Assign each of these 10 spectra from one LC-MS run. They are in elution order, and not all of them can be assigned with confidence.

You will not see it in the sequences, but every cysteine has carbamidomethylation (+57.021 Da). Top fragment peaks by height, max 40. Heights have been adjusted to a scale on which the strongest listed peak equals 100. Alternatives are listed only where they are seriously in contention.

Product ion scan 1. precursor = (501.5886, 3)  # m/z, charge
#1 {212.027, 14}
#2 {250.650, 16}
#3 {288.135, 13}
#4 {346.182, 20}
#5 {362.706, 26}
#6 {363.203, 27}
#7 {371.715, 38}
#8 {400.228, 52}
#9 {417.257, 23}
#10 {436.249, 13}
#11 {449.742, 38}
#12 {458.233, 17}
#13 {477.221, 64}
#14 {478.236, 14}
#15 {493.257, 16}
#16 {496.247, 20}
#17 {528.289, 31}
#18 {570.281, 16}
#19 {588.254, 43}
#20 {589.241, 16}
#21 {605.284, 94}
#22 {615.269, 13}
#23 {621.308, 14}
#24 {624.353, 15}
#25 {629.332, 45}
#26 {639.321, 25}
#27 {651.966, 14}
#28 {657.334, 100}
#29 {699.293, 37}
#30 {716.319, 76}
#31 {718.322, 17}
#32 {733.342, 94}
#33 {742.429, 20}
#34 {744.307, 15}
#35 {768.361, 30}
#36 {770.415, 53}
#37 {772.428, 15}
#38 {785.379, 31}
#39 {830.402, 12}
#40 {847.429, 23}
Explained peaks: 346.18 -> y3, 400.23 -> b3, 449.74 -> b7^2, 477.22 -> y4, 528.29 -> b4, 570.28 -> b9-H2O^2, 588.25 -> y5-NH3, 605.28 -> y5, 629.33 -> a5, 639.32 -> b5-H2O, 657.33 -> b5, 716.32 -> y6-NH3, 733.34 -> y6, 770.42 -> b6
Candidate peptides:
#1 RKDQEIQQMNGR - 0.99

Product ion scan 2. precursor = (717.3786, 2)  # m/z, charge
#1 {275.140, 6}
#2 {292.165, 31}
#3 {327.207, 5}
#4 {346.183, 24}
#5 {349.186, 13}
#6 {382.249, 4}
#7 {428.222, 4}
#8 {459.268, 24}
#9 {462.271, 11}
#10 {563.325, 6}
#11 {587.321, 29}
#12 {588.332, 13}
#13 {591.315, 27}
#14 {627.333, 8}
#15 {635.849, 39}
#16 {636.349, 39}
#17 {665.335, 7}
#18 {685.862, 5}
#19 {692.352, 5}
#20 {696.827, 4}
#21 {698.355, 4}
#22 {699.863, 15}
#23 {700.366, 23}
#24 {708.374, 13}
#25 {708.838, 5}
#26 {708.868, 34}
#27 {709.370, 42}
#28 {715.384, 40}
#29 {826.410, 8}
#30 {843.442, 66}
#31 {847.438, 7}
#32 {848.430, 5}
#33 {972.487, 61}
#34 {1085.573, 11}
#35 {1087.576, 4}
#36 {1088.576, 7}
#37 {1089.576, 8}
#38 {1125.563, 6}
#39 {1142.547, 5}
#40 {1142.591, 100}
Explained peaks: 275.14 -> b2-NH3, 292.17 -> b2, 346.18 -> y3, 349.19 -> b3, 459.27 -> y4, 462.27 -> b4, 587.32 -> y5, 591.32 -> b5, 627.33 -> y11-NH3^2, 635.85 -> y11^2, 636.35 -> y11^2 iso1, 698.36 -> y6-NH3, 708.37 -> precursor-H2O^2, 708.87 -> precursor-NH3^2, 709.37 -> precursor-NH3^2 iso1, 715.38 -> y6, 826.41 -> y7-NH3, 843.44 -> y7, 847.44 -> b7, 972.49 -> y8, 1085.57 -> y9, 1088.58 -> b9, 1089.58 -> b9 iso1, 1125.56 -> y10-NH3, 1142.59 -> y10
Candidate peptides:
#1 YKGLEQQQLGNR - 0.99

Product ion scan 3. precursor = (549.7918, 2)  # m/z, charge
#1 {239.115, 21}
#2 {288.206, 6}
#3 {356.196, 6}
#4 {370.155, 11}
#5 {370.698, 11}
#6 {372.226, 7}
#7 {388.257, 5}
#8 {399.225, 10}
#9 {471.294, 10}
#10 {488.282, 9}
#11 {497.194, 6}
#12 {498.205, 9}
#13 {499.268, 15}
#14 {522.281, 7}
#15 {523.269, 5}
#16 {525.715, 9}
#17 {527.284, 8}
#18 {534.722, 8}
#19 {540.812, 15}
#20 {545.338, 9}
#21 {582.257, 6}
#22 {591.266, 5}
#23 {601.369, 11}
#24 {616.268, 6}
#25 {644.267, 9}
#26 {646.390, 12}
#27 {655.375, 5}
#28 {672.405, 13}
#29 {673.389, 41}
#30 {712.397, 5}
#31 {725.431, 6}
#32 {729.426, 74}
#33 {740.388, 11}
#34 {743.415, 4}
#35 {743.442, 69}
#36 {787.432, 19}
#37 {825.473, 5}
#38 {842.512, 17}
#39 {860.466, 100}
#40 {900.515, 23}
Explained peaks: 239.12 -> b2, 288.21 -> y2, 370.16 -> b3, 488.28 -> y4, 498.21 -> b5, 499.27 -> y9^2, 601.37 -> y5, 655.38 -> y6-NH3, 672.41 -> y6, 712.40 -> y7-NH3, 729.43 -> y7, 860.47 -> y8
Candidate peptides:
#1 THMGALAEIR - 0.99

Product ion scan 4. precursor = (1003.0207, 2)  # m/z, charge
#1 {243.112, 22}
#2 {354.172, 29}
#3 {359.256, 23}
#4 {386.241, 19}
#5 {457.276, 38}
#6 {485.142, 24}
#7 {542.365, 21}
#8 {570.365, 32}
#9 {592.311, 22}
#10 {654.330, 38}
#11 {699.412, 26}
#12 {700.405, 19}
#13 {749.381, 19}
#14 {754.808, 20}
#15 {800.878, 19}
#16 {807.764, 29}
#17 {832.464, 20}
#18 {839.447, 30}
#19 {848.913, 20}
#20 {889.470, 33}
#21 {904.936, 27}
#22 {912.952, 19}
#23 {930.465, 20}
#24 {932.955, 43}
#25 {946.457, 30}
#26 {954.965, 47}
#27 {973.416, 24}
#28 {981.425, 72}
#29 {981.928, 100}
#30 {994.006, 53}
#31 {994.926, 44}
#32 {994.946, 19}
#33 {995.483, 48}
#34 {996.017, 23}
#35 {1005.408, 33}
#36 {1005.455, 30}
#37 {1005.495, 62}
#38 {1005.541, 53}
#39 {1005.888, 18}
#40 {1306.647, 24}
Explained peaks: 386.24 -> b4, 457.28 -> b5, 570.37 -> b6, 699.41 -> b7, 930.47 -> y17-NH3^2, 994.01 -> precursor-H2O^2, 1306.65 -> y11
Candidate peptides:
#1 KVGTAIENIEEDFQNGLK - 0.60
#2 another sequence or form - 0.40

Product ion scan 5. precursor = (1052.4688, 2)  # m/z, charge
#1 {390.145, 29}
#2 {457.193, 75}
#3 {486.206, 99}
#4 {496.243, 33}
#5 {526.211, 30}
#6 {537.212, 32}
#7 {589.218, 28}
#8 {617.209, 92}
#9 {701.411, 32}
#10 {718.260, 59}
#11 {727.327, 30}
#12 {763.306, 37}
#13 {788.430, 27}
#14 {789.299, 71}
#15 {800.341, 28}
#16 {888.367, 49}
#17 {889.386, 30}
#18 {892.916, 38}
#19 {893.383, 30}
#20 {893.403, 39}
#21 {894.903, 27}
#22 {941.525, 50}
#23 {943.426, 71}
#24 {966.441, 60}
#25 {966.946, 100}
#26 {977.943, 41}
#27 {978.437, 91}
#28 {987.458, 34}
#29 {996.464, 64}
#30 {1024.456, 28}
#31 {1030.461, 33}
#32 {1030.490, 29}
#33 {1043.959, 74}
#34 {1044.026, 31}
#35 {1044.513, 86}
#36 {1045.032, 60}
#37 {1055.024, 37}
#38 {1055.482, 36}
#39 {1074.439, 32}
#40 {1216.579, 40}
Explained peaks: 589.22 -> a5, 617.21 -> b5, 718.26 -> b6, 789.30 -> b7, 888.37 -> b8, 892.92 -> y15^2, 966.44 -> y16^2, 966.95 -> y16^2 iso1, 1030.49 -> y9, 1043.96 -> precursor-NH3^2, 1074.44 -> b9, 1216.58 -> y10
Candidate peptides:
#1 GDFHCTAVWSSFDVSNFK - 0.90

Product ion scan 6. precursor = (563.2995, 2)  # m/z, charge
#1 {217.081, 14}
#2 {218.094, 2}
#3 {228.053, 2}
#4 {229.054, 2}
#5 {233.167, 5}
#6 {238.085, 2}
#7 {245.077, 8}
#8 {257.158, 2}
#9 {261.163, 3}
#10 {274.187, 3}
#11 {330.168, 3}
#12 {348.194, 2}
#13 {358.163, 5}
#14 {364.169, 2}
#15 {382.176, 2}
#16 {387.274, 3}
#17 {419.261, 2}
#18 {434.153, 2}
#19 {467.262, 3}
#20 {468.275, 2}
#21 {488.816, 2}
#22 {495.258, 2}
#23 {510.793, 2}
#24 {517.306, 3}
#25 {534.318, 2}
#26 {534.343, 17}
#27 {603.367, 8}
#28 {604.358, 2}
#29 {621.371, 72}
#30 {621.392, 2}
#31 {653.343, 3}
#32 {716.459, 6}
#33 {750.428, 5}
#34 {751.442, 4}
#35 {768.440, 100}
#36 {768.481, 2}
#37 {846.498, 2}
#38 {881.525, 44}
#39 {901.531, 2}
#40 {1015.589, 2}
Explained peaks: 217.08 -> a2, 245.08 -> b2, 257.16 -> y2-NH3, 274.19 -> y2, 330.17 -> a3, 348.19 -> internal IFS, 358.16 -> b3, 382.18 -> internal FSF, 387.27 -> y3, 495.26 -> internal IFSF, 517.31 -> y4-NH3, 534.34 -> y4, 603.37 -> y5-H2O, 621.37 -> y5, 750.43 -> y6-H2O, 768.44 -> y6, 881.53 -> y7
Candidate peptides:
#1 DEIFSFIVR - 0.99

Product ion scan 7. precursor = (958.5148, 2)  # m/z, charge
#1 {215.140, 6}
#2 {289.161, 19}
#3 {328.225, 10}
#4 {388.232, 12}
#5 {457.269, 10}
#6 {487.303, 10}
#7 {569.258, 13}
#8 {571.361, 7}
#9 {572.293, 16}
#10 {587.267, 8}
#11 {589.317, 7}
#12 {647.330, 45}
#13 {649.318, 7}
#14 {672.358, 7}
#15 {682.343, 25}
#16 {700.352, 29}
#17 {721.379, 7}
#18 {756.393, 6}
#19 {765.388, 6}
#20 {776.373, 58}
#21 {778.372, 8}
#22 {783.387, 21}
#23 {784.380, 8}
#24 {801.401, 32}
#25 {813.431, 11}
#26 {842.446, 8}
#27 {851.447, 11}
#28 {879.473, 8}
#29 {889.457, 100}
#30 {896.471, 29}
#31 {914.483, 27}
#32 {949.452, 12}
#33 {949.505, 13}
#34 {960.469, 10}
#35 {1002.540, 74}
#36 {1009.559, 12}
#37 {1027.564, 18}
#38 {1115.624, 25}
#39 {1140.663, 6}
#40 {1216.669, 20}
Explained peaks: 215.14 -> b2, 289.16 -> y2, 328.23 -> b3, 388.23 -> y3, 457.27 -> b4, 487.30 -> y4, 572.29 -> b5, 647.33 -> y5, 672.36 -> a6, 682.34 -> b6-H2O, 700.35 -> b6, 721.38 -> y12-H2O^2, 776.37 -> y6, 783.39 -> b7-H2O, 784.38 -> b7-NH3, 801.40 -> b7, 842.45 -> y14-H2O^2, 851.45 -> y14^2, 889.46 -> y7, 896.47 -> b8-H2O, 914.48 -> b8, 949.51 -> precursor-H2O^2, 1002.54 -> y8, 1009.56 -> b9-H2O, 1027.56 -> b9, 1115.62 -> y9, 1140.66 -> b10, 1216.67 -> y10
Candidate peptides:
#1 TILEDQTLILECVVNR - 0.99

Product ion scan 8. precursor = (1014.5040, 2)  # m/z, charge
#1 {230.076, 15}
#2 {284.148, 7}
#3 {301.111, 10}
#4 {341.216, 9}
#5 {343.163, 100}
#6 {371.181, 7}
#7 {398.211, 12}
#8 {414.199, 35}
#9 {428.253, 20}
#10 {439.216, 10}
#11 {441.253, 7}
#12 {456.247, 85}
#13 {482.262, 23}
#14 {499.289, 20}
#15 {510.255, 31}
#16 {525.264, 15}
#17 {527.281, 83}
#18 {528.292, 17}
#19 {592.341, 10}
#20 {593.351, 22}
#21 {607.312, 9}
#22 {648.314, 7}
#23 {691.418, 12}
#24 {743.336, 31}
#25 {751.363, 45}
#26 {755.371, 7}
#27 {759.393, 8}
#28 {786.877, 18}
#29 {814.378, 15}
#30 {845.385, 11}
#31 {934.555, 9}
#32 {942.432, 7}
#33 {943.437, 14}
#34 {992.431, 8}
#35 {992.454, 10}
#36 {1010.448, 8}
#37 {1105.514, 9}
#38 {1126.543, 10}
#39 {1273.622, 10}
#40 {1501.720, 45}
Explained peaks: 230.08 -> b2, 341.22 -> internal NLL, 343.16 -> b3, 439.22 -> b4-NH3, 456.25 -> b4, 499.29 -> a5, 510.26 -> b5-NH3, 525.26 -> y4, 527.28 -> b5, 607.31 -> b6-NH3, 743.34 -> y6, 751.36 -> y13^2, 755.37 -> b7, 786.88 -> y14^2, 814.38 -> y7, 942.43 -> y8, 1126.54 -> y10, 1273.62 -> y11, 1501.72 -> y13
Candidate peptides:
#1 DNLLAPMFIAQASMQYSK - 0.99

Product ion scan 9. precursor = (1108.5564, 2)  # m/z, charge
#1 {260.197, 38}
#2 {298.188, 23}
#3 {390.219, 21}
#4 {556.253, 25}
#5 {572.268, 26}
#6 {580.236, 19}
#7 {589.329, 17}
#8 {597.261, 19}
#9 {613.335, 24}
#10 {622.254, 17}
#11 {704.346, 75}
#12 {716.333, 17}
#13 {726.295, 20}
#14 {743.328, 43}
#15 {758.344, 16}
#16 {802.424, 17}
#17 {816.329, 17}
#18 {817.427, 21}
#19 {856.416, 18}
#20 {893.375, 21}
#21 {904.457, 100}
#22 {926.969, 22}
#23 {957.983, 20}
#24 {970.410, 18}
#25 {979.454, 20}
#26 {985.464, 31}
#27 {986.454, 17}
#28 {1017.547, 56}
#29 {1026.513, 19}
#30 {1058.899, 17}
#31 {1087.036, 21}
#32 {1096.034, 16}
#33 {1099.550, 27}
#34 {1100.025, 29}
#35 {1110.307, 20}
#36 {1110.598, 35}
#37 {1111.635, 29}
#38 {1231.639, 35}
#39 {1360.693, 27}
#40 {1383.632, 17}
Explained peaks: 260.20 -> y2, 589.33 -> y5, 597.26 -> b6-NH3, 704.35 -> y6, 726.30 -> b7-NH3, 743.33 -> b7, 817.43 -> y7, 856.42 -> b8, 904.46 -> y8, 985.46 -> b9, 1017.55 -> y9, 1099.55 -> precursor-H2O^2, 1100.03 -> precursor-NH3^2, 1231.64 -> y11, 1360.69 -> y12
Candidate peptides:
#1 NGISQNELEDVLSLDDDVLK - 0.45
#2 NGISQNELEDVLSLDDDVIK - 0.45
I/L variants: identical fragment masses.

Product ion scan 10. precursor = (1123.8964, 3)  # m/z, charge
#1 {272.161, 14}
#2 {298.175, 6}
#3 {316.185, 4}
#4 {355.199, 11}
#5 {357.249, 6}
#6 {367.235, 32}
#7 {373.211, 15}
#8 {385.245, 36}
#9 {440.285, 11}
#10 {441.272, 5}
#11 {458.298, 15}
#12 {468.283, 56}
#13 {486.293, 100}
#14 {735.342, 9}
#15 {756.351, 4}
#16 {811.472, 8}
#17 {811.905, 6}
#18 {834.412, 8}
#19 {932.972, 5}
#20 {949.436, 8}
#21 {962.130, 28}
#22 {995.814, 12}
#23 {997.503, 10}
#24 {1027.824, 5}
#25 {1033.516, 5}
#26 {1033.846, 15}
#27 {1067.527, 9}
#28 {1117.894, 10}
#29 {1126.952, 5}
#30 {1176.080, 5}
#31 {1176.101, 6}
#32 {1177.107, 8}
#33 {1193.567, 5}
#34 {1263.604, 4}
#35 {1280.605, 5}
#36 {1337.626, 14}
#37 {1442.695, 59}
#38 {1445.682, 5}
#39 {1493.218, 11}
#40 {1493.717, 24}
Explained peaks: 272.16 -> b3, 298.18 -> internal TIT-H2O, 316.19 -> internal TIT, 357.25 -> a4, 367.24 -> b4-H2O, 385.25 -> b4, 458.30 -> a5, 468.28 -> b5-H2O, 486.29 -> b5, 735.34 -> y7, 834.41 -> y8, 949.44 -> y9, 997.50 -> b19^2, 1033.52 -> y30^3, 1033.85 -> y30^3 iso1, 1117.89 -> precursor-H2O^3, 1263.60 -> y13, 1280.61 -> y25^2, 1337.63 -> y26^2, 1442.70 -> y28^2, 1493.22 -> y29^2, 1493.72 -> y29^2 iso1
Candidate peptides:
#1 GLTITPINTDLDTMEAAHVLATAADVTMAADAR - 0.90

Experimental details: Organism: Adineta vaga. Sample conditions: material: whole animal soluble protein extract. The enzyme used for digestion was trypsin. Instrument of acquisition: timsTOF Pro.